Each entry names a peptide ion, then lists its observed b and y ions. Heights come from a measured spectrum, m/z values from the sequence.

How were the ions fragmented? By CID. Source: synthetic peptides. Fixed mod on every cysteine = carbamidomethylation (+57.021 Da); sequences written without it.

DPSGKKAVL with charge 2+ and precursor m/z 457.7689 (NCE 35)
m=213.087 h=1 (b2)
m=351.729 h=5 (y7(2+))
m=392.222 h=5 (b8(2+))
m=400.255 h=100 (y8(2+))
m=615.419 h=1 (y6)
m=702.451 h=1 (y7)

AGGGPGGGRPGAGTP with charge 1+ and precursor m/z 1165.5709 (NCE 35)
m=340.162 h=2 (b5)
m=397.183 h=1 (b6)
m=499.251 h=21 (y6)
m=511.226 h=2 (b8)
m=655.352 h=4 (y7)
m=667.327 h=100 (b9)
m=712.374 h=4 (y8)
m=764.380 h=5 (b10)
m=769.395 h=7 (y9)
m=821.401 h=7 (b11)
m=826.417 h=4 (y10)
m=892.438 h=13 (b12)
m=923.469 h=26 (y11)
m=949.460 h=13 (b13)
m=980.491 h=17 (y12)
m=1037.512 h=40 (y13)
m=1050.508 h=54 (b14)
m=1094.534 h=5 (y14)

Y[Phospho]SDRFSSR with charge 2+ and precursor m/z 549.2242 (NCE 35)
m=175.119 h=9 (y1)
m=262.151 h=9 (y2)
m=326.680 h=100 (y5(2+))
m=331.069 h=11 (b2)
m=349.183 h=20 (y3)
m=375.136 h=5 (b5(2+))
m=384.193 h=14 (y6(2+))
m=418.652 h=4 (b6(2+))
m=427.709 h=17 (y7(2+))
m=462.168 h=1 (b7(2+))
m=496.251 h=32 (y4)
m=602.197 h=17 (b4)
m=749.265 h=17 (b5)
m=767.379 h=3 (y6)
m=836.297 h=6 (b6)
m=854.411 h=2 (y7)
m=923.329 h=5 (b7)

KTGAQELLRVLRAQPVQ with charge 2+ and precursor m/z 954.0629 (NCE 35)
m=343.198 h=13 (y3)
m=358.208 h=4 (b4)
m=471.256 h=4 (y4)
m=486.267 h=4 (b5)
m=499.293 h=4 (b9(2+))
m=542.293 h=1 (y5)
m=548.827 h=2 (b10(2+))
m=590.370 h=4 (y10(2+))
m=605.369 h=5 (b11(2+))
m=615.310 h=12 (b6)
m=646.912 h=41 (y11(2+))
m=683.420 h=29 (b12(2+))
m=698.394 h=22 (y6)
m=711.433 h=18 (y12(2+))
m=718.938 h=26 (b13(2+))
m=728.394 h=11 (b7)
m=775.462 h=32 (y13(2+))
m=782.968 h=83 (b14(2+))
m=810.981 h=13 (y14(2+))
m=811.478 h=39 (y7)
m=831.494 h=20 (b15(2+))
m=839.492 h=70 (y15(2+))
m=841.478 h=21 (b8)
m=881.028 h=100 (b16(2+))
m=890.015 h=62 (y16(2+))
m=910.547 h=59 (y8)
m=997.579 h=23 (b9)
m=1066.648 h=9 (y9)
m=1096.647 h=11 (b10)
m=1179.732 h=6 (y10)
m=1209.731 h=20 (b11)
m=1292.816 h=23 (y11)
m=1365.833 h=5 (b12)
m=1421.859 h=10 (y12)
m=1436.870 h=5 (b13)
m=1549.917 h=17 (y13)
m=1564.928 h=1 (b14)
m=1661.981 h=9 (b15)

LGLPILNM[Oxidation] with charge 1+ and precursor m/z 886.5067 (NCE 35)
m=280.096 h=4 (y2)
m=381.250 h=7 (b4)
m=393.180 h=17 (y3)
m=494.334 h=26 (b5)
m=603.317 h=100 (y5)
m=607.418 h=37 (b6)
m=716.401 h=10 (y6)
m=721.461 h=13 (b7)
m=773.423 h=3 (y7)

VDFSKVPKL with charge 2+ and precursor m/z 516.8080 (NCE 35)
m=215.103 h=36 (b2)
m=228.663 h=4 (y4(2+))
m=260.197 h=23 (y2)
m=289.153 h=6 (b5(2+))
m=336.226 h=4 (y6(2+))
m=338.687 h=6 (b6(2+))
m=357.250 h=85 (y3)
m=362.171 h=13 (b3)
m=387.213 h=17 (b7(2+))
m=409.760 h=100 (y7(2+))
m=449.203 h=21 (b4)
m=451.261 h=74 (b8(2+))
m=456.318 h=34 (y4)
m=467.274 h=53 (y8(2+))
m=577.298 h=19 (b5)
m=584.413 h=13 (y5)
m=671.445 h=38 (y6)
m=676.366 h=60 (b6)
m=773.419 h=13 (b7)
m=818.513 h=38 (y7)
m=901.514 h=32 (b8)
m=933.540 h=11 (y8)

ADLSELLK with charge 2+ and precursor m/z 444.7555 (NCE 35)
m=147.113 h=8 (y1)
m=187.071 h=28 (b2)
m=260.197 h=7 (y2)
m=300.155 h=15 (b3)
m=351.723 h=18 (y6(2+))
m=373.281 h=5 (y3)
m=387.187 h=4 (b4)
m=409.237 h=3 (y7(2+))
m=502.324 h=18 (y4)
m=516.230 h=2 (b5)
m=589.356 h=67 (y5)
m=629.314 h=5 (b6)
m=702.440 h=100 (y6)
m=742.398 h=14 (b7)
m=817.467 h=7 (y7)